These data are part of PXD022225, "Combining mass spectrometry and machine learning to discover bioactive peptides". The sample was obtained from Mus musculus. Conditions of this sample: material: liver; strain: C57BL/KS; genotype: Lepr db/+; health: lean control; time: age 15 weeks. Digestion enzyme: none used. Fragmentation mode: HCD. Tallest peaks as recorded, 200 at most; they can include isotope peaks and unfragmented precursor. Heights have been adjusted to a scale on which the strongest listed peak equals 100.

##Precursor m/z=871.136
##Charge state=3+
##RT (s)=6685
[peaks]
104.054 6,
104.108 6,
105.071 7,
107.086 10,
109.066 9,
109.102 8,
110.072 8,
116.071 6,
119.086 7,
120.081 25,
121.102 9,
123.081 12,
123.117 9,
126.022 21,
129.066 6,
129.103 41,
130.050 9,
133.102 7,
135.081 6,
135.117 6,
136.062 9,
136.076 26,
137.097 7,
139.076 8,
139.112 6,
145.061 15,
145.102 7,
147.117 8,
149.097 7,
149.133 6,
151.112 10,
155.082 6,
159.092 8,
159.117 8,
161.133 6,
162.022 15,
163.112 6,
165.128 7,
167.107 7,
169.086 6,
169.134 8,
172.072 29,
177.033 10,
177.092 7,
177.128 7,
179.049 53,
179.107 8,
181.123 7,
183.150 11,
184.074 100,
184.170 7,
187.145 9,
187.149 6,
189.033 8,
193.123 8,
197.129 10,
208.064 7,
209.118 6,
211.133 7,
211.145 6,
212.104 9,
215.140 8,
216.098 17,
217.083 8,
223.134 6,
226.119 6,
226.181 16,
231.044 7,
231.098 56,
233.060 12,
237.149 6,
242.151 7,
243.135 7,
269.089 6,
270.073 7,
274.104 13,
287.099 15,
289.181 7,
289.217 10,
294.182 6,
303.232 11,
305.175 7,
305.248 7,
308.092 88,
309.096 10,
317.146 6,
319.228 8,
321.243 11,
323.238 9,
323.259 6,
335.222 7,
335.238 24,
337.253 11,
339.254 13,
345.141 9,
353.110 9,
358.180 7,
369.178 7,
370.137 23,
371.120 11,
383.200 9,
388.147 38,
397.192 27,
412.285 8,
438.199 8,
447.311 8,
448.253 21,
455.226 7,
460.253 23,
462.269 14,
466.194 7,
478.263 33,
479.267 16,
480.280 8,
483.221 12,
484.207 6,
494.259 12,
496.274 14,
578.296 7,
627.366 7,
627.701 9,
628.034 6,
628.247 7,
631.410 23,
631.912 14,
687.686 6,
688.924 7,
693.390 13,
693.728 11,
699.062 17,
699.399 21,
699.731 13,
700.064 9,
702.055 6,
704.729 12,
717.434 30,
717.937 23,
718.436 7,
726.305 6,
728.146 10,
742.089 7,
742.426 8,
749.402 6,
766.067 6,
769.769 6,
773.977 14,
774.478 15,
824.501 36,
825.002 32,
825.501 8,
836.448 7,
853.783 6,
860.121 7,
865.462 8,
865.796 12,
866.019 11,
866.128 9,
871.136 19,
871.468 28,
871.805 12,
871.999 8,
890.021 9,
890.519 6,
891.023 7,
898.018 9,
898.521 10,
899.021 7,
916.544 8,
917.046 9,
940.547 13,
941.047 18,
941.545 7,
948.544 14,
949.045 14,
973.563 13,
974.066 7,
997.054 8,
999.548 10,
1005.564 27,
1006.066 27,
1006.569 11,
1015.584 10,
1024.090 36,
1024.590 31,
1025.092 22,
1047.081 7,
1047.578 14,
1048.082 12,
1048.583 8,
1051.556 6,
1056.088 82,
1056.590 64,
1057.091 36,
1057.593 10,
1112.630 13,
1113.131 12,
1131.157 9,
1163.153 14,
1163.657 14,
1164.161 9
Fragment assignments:
631.410 y10++
688.924 y11++ +D
717.434 y12++ +G
773.977 y13++ +L
824.501 y14++ +T
898.018 y15++ +M[Oxidation]
948.544 y16++ +T
1005.564 y17++ +N
1056.088 y18++ +T
1112.630 y19++ +I
1163.153 y20++ +T
172.072 b2+ +NG
287.099 b3+ +D
388.147 b4+ +T
866.019 y15-CH4SO++
916.544 y16-CH4SO++
973.563 y17-CH4SO++
997.054 y17-NH3++
1024.090 y18-CH4SO++
1047.081 y18-H2O++
1047.578 y18-NH3++
1131.157 y20-CH4SO++
269.089 b3-H2O+
270.073 b3-NH3+
370.137 b4-H2O+
371.120 b4-NH3+
483.221 b5-H2O+
484.207 b5-NH3+
865.462 p-NH3+++
871.136 p+++
274.104 internal GDT
317.146 internal TNT
104.054 imm. M
136.076 imm. Y
631.912 y10++ M+1
717.937 y12++ M+1
718.436 y12++ M+2
774.478 y13++ M+1
825.002 y14++ M+1
825.501 y14++ M+2
865.796 p-NH3+++ M+1
866.128 p-NH3+++ M+2
871.468 p+++ M+1
871.805 p+++ M+2
898.521 y15++ M+1
899.021 y15++ M+2
917.046 y16-CH4SO++ M+1
949.045 y16++ M+1
974.066 y17-CH4SO++ M+1
1006.066 y17++ M+1
1006.569 y17++ M+2
1024.590 y18-CH4SO++ M+1
1025.092 y18-CH4SO++ M+2
1048.082 y18-NH3++ M+1
1048.583 y18-NH3++ M+2
1056.590 y18++ M+1
1057.091 y18++ M+2
1057.593 y18++ M+3
1113.131 y19++ M+1
1163.657 y20++ M+1
1164.161 y20++ M+2
Sequence: NGDTITNTM[Oxidation]TLGDIVYKRVSKRI
Confidence: secure, 99%
Calculated mass: 2610.3799 Da | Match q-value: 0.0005 | Protein's organism: Mus musculus | Neutral mass: 2610.386 Da